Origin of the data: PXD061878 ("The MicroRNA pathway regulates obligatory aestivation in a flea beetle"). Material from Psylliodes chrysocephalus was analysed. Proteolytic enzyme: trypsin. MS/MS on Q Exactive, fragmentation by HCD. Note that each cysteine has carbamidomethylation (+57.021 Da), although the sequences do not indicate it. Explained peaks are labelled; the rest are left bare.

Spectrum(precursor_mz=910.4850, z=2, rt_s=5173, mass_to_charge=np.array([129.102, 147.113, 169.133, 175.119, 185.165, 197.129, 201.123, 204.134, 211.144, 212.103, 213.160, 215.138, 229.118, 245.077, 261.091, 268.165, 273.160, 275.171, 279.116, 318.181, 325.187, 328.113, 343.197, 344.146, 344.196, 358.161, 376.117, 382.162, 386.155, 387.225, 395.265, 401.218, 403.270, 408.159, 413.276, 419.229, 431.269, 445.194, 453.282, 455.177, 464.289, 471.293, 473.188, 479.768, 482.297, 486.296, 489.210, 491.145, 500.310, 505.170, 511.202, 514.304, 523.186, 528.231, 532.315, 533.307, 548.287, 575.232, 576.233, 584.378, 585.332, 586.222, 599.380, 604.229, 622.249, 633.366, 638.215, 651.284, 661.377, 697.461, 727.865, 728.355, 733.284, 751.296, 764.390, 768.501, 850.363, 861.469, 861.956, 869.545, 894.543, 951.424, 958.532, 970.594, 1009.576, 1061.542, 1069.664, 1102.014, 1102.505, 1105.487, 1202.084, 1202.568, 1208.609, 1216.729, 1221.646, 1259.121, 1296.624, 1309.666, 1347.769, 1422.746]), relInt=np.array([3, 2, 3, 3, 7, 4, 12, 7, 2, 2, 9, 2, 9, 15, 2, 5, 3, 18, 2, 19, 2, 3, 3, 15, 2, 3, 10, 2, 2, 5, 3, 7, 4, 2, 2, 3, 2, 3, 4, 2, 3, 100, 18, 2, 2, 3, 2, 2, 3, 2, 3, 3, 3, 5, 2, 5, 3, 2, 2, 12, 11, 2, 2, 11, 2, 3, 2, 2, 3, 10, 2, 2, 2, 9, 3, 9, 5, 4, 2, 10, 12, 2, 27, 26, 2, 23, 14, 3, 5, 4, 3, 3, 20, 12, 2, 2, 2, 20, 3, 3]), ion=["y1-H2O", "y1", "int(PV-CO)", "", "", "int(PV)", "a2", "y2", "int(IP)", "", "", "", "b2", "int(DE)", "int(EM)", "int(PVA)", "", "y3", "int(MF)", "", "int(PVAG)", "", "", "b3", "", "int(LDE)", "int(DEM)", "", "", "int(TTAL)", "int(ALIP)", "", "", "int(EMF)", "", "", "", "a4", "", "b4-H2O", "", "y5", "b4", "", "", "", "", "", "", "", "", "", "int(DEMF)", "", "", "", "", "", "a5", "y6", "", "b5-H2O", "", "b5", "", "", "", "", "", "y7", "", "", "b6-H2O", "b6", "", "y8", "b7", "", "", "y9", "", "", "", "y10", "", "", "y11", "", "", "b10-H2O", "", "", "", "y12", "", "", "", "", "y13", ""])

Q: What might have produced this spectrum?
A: DLDEMFVTTALIPVAGK, 0.90